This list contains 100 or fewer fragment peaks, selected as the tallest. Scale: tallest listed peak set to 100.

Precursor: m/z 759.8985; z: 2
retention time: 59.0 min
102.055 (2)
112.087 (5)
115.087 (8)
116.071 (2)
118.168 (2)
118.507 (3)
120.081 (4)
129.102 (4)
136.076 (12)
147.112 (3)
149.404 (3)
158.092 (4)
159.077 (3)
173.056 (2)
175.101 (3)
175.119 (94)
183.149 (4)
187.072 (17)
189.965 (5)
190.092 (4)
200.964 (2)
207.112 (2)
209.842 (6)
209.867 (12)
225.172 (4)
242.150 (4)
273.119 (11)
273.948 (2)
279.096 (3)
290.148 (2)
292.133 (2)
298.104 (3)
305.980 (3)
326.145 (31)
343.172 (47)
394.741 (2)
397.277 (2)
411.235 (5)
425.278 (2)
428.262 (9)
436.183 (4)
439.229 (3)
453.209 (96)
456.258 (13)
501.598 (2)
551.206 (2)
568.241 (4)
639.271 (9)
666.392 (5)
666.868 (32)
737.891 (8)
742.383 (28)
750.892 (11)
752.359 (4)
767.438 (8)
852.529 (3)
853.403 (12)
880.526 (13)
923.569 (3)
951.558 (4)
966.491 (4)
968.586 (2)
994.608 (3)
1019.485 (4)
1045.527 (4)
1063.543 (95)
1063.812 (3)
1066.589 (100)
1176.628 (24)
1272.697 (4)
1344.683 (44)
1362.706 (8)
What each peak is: imm. E (102.055), imm. R-NH3 (112.087), imm. Y (136.076), y(1)-NH3 (158.092), a(2) (159.077), y(1) (175.119), b(2) (187.072), y(2)-NH3 (273.119), int(DY) (279.096), y(2) (290.148), b(3)-NH3 (326.145), b(3) (343.172), int(IPLT) (425.278), a(4) (428.262), y(3)-NH3 (436.183), b(4)-NH3 (439.229), y(3) (453.209), b(4) (456.258), y(4)-NH3 (551.206), y(4) (568.241), y(5) (639.271), b(6) (666.392), y(11)++ (666.868), p-H2O++ (750.892), y(6) (752.359), b(7) (767.438), a(8) (852.529), y(7) (853.403), b(8) (880.526), a(9) (923.569), b(9) (951.558), y(8) (966.491), y(9)-H2O (1045.527), y(9) (1063.543), b(10) (1066.589), y(10) (1176.628), b(12) (1344.683)
Top hit: GERIPLTIADYDR - 99%
Mods: none
Chemical formula: C66H107N19O22
Calculated monoisotopic mass: 1517.7838 Da
Matched intensity: 82%
Backbone bonds with an ion: 11 of 12
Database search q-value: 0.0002
Protein match: Ferredoxin--NADP(+) reductase subunit alpha (CD630_15360, Q18C55)
Protein positions: 43-55

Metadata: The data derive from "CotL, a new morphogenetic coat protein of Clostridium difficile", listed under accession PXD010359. Derived from Clostridioides difficile 630. Recorded for this sample: strain: 630; material: spores; extract: total spore proteins, urea 8 M. The proteins had been digested by trypsin. Peptides were fragmented with HCD and the spectra were recorded on Q Exactive HF.